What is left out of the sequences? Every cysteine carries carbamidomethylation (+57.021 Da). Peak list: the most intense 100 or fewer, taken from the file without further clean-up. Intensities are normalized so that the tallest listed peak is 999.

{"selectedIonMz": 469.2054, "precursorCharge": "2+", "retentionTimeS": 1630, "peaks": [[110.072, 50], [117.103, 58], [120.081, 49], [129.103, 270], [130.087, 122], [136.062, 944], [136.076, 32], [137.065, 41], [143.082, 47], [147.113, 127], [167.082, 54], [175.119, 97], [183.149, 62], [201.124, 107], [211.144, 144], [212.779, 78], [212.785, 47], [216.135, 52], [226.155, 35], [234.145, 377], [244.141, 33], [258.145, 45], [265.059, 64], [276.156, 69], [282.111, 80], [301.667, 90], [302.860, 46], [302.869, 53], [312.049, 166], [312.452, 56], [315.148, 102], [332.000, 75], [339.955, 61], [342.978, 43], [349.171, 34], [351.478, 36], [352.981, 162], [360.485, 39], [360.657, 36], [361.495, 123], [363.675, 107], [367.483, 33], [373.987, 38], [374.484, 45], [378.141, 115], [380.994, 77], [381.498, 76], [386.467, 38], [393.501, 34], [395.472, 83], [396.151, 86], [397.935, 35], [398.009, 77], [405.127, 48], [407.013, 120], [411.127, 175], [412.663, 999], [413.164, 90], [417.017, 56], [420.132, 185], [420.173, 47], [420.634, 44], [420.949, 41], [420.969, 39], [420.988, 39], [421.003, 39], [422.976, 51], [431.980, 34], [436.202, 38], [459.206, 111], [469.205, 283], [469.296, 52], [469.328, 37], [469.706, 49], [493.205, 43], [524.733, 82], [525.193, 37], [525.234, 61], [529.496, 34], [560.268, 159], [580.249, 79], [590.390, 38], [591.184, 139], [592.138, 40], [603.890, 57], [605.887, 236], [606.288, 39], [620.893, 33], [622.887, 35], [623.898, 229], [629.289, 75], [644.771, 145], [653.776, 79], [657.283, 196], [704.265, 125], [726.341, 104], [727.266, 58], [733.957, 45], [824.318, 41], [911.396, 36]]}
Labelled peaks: 147.113 = y1+ +K; 234.145 = y2+ +S; 349.171 = y3+ +D; 560.268 = y5+ +PN; 727.266 = y6+ +S[+79.9663]; 824.318 = y7+ +P; 412.663 = y7++; 211.144 = b2+ +LP; 378.141 = b3+ +S[+79.9663]; 704.265 = b6+ +PND; 129.103 = y1-H2O+; 130.087 = y1-NH3+; 216.135 = y2-H2O+; 629.289 = y6-H3PO4+; 315.148 = y6-H3PO4++; 726.341 = y7-H3PO4+; 363.675 = y7-H3PO4++; 606.288 = b6-H3PO4+; 183.149 = a2+; 469.205 = p++; 591.184 = int PS[+79.9663]PND; 413.164 = y7++ 13C; 469.706 = p++ 13C
Candidate: LPS[+79.9663]PNDSK
Confidence in the match: 0.99
Modifications: phosphorylation on S3
Error: +0.9 ppm
Backbone bonds with an ion: 6 of 7
Source protein: Receptor tyrosine-protein kinase erbB-4 (ERBB4, Q15303)
Location: 995-1002
Precursor neutral mass: 936.396 Da

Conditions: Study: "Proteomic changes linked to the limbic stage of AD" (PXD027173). The biological source of the sample is Homo sapiens. Sample details: material: brain tissue, entorhinal cortex; clinical group: Alzheimer's disease (Braak stage III-IV); extract: Fe(III)-IMAC phosphopeptide enrichment. The proteins underwent trypsin digestion. Fragmentation was carried out by HCD, with Q Exactive HF as the instrument.